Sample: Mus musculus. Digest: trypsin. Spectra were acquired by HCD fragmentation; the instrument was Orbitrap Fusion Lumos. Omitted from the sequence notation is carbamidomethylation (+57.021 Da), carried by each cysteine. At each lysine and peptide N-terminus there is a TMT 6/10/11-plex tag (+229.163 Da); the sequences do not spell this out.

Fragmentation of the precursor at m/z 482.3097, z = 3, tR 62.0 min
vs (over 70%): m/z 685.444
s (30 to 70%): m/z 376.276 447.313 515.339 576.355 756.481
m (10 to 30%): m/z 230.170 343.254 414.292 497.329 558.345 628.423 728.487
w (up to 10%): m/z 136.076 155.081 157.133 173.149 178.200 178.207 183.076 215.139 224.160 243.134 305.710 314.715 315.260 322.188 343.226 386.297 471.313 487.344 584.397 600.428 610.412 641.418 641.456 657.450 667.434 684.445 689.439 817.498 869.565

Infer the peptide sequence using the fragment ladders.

The precursor sits at m/z 482.3097 with charge 3+, so the neutral mass is 1443.907 Da.

The y series is read from the C-terminus and starts from water plus a proton (19.018):
y1 376.276: +357.258 = K(+229.16)
y2 447.313: +71.037 = A
y3 576.355: +129.042 = E
y4 689.439: +113.084 = L/I
y? 817.498: +128.059 = a gap (could be Q, or A + G, in either order)
What remains between the final y ion and the whole peptide (MH+)? 627.42 = a stretch that the mass alone does not identify

b series from the N-terminal end, starting value H+ (1.007):
b1 343.254: +342.247 = L/I with the terminal +229.16
b2 414.292: +71.038 = A
b3 515.339: +101.047 = T
b4 628.423: +113.084 = L/I
b5 685.444: +57.021 = G
b6 756.481: +71.037 = A
b7 869.565: +113.084 = L/I
Spacing between the final b ion and MH+ minus water: 557.34 = a stretch that the mass alone does not identify

LATLGALEAK matches; calculated mass 1443.907 Da. These steps cannot tell L from I.

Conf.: 0.99
Fragment annotation:
mz,ion
376.276,y1+
447.313,y2+
224.160,y2++
576.355,y3+
689.439,y4+
817.498,y6+
343.254,b1+
414.292,b2+
515.339,b3+
628.423,b4+
685.444,b5+
756.481,b6+
869.565,b7+
558.345,y3-H2O+
497.329,b3-H2O+
610.412,b4-H2O+
667.434,b5-H2O+
315.260,a1+
386.297,a2+
487.344,a3+
600.428,a4+
657.450,a5+
728.487,a6+
215.139,internal TL
243.134,internal LE
230.170,tag ion